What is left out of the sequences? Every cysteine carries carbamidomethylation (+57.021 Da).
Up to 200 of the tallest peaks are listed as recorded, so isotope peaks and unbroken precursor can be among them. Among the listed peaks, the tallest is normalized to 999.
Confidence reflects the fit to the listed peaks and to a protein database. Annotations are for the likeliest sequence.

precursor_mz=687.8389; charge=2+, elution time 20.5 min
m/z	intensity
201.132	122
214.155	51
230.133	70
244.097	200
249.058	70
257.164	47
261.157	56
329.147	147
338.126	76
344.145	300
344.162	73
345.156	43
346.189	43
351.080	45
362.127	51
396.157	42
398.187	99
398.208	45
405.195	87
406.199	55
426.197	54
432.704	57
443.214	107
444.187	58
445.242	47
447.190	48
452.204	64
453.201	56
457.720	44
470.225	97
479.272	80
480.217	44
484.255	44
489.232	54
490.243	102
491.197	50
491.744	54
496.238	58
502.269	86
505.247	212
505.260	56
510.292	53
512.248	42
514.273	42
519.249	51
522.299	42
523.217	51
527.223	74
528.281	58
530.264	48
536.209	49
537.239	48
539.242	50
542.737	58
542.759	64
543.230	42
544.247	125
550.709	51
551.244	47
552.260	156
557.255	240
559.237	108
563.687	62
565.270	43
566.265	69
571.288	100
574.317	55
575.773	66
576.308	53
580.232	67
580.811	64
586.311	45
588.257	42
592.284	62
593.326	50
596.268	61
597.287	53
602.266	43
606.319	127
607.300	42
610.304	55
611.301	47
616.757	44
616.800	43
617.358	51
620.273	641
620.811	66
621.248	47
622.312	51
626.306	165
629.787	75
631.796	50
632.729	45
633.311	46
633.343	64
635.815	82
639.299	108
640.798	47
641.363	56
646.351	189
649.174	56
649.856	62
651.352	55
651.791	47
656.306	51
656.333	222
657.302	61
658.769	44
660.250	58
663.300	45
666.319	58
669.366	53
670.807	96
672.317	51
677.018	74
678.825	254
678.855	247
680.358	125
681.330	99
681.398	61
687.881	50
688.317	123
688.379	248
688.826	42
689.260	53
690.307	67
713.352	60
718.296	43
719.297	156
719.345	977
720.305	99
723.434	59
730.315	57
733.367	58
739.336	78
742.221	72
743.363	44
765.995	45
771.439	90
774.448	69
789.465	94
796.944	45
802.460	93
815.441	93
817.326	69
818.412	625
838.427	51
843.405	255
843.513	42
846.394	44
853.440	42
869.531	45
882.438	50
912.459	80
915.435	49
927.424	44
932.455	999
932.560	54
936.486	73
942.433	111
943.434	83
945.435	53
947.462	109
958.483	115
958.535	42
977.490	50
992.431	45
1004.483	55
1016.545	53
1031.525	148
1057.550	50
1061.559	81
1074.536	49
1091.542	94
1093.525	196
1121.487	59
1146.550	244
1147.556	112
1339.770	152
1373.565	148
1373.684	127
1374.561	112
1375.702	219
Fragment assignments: 329.147 = internal-DVN, 344.145 = b3, 443.214 = b4, 505.247 = y4, 539.242 = b5-H2O, 557.255 = b5, 565.270 = y10-NH3^2+, 602.266 = y5-H2O, 620.273 = y5, 639.299 = b6-NH3, 656.333 = b6, 678.825 = precursor-H2O^2+, 719.345 = y6, 818.412 = y7, 915.435 = y8-NH3, 932.455 = y8, 1031.525 = y9, 1146.550 = y10, 1147.556 = y10 iso1
Peptide candidates: {"DIDVNVVDTCPK": "almost certain"}
PTMs: only the fixed ones | Elemental formula: C57H95N15O22S | Calculated monoisotopic mass: 1373.6497 Da | Cleavages seen: 7 of 11 | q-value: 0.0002 | Neutral mass: 1373.663 Da

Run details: For digestion, trypsin was used. Instrument | timsTOF Pro.